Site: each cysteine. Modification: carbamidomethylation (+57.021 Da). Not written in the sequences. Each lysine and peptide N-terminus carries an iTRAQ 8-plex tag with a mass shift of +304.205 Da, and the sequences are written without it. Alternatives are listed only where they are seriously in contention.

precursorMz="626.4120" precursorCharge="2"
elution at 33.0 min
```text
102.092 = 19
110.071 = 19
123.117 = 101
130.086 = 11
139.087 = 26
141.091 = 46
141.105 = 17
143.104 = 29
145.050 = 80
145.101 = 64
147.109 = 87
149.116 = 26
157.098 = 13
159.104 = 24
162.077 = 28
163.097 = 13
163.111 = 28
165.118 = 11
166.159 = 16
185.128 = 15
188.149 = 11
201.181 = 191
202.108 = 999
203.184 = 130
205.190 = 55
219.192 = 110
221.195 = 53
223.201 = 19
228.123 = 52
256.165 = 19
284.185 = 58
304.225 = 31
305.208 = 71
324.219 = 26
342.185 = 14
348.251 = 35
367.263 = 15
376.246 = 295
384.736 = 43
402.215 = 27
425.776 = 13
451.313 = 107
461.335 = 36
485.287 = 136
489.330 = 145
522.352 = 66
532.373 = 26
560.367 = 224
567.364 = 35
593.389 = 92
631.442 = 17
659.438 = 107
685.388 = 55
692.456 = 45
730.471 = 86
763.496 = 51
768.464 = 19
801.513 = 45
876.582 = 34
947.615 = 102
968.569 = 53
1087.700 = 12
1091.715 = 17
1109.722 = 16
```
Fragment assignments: y_1 (451.313); y_2 (522.352); y_3 (593.389); y_4 (692.456); y_5 (763.496); y_6 (876.582); b_1 (376.246); b_2 (489.330); b_3 (560.367); b_4 (659.438); b_5 (730.471); b_6 (801.513); a_1 (348.251); a_2 (461.335); a_3 (532.373); a_4 (631.442); cleaved tag (305.208)
Peptide call: ALAVAAK
ID confidence: very strong
Lower-ranked matches: n/a
Mods: only the fixed ones | Formula: C43[13C]14H102N14[15N]2O14 | Calculated monoisotopic mass: 1250.8172 Da | Mass error: -6.2 ppm | Share of listed intensity explained: 33% | Cleavages seen: 6 of 6 | Source protein: Myosin-11 (MYH11, A0A452E5B5) | Organism: Capra hircus | Order taken from the database: none

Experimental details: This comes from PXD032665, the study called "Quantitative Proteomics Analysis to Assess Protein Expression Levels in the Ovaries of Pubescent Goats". The sample was sourced from Capra hircus. Sample details: strain: Anhui white goat; material: ovary; itraq mix: prepubertal and pubertal ovaries. Proteins were proteolysed with trypsin. These spectra were measured on Q Exactive HF.